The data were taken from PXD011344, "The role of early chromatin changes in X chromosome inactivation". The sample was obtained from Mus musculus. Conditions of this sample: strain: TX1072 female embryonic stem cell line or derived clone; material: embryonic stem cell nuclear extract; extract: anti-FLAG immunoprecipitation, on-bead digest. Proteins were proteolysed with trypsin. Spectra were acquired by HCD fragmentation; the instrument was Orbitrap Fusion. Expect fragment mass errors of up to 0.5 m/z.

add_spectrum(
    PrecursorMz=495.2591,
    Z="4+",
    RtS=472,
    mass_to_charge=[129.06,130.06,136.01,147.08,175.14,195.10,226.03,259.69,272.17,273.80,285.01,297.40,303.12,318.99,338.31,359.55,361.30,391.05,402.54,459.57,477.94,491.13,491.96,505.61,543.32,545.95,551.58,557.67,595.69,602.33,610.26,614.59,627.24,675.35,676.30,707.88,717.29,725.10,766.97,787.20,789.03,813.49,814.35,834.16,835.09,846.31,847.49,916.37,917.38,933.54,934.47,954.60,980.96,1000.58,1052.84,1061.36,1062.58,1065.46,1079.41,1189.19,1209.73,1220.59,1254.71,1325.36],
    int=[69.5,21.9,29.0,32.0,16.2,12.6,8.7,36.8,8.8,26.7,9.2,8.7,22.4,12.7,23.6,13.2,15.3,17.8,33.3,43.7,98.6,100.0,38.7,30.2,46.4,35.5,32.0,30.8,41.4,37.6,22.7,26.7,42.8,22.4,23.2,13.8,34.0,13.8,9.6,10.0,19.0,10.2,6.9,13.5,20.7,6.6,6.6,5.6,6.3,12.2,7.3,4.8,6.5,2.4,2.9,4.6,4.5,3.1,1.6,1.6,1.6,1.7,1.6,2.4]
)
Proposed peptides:
1. HGLTHEELKSPREPGYK (confidence 0.99)
Mods: none
Chemical formula: C87H136N26O27
Theoretical neutral mass: 1977.0068 Da
Error: +0.2 ppm
Intensity explained: 42%
Protein: Thyroid hormone receptor-associated protein 3 (Thrap3, Q569Z6)
Organism: Mus musculus
Observed mass: 1977.007 Da
Annotation: 147.08 [y1+], 297.40 [y5++], 846.31 [y7+], 933.54 [y8+], 1061.36 [y9+], 717.29 [y12++], 595.69 [y15+++], 614.59 [y16+++], 195.10 [b2+], 273.80 [b5++], 675.35 [b6+], 338.31 [b6++], 402.54 [b7++], 917.38 [b8+], 459.57 [b8++], 505.61 [b13+++], 835.09 [b15++], 129.06 [y1-H2O+], 707.88 [y12-H2O++], 391.05 [b4-H2O+], 557.67 [y14+++ or b10-H2O++], 136.01 [Y immonium], 934.47 [y8+ isotope]